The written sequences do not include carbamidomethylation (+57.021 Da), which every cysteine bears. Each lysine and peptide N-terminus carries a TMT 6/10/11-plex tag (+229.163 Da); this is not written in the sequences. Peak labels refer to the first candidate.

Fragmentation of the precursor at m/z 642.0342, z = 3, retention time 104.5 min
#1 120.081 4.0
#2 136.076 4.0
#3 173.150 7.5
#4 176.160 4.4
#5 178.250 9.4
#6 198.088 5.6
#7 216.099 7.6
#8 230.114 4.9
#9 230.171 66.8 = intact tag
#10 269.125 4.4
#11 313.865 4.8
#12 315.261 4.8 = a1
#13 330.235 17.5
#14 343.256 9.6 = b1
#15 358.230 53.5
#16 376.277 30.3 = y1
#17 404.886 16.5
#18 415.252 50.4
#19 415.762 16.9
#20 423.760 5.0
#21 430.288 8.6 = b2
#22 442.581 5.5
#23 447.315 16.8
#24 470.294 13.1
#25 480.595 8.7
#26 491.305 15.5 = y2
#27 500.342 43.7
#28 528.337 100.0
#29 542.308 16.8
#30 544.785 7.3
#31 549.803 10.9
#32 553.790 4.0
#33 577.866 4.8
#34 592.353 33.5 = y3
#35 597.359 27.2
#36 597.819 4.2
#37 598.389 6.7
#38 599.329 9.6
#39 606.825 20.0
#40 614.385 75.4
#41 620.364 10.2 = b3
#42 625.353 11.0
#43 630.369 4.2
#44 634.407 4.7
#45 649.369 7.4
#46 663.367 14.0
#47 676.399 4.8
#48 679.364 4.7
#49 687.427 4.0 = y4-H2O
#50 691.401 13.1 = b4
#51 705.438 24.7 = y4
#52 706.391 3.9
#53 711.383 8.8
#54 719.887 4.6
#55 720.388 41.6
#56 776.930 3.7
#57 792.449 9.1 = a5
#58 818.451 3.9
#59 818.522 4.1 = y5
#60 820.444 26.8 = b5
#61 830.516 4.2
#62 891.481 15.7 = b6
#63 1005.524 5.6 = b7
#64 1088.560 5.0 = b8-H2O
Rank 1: ISW[Trp->Kynurenin]AEANTLLTDK
Conf.: highly likely
Modified residues: oxidation to kynurenine on W3
Formula: C80[13C]8H144N18[15N]2O27
Theoretical neutral mass: 1923.0719 Da
Cleavages seen: 12 of 12
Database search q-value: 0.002
Organism: Desulfitobacterium hafniense

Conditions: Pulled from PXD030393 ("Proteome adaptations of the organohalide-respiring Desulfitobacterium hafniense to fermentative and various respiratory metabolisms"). Organism of origin: Desulfitobacterium hafniense DCB-2. Sample details: strain: DCB-2; material: cells; extract: OFF-Gel peptide fraction; fraction: 02. The peptides result from digestion with trypsin. MS instrument: Orbitrap Fusion Lumos | fragmentation: HCD.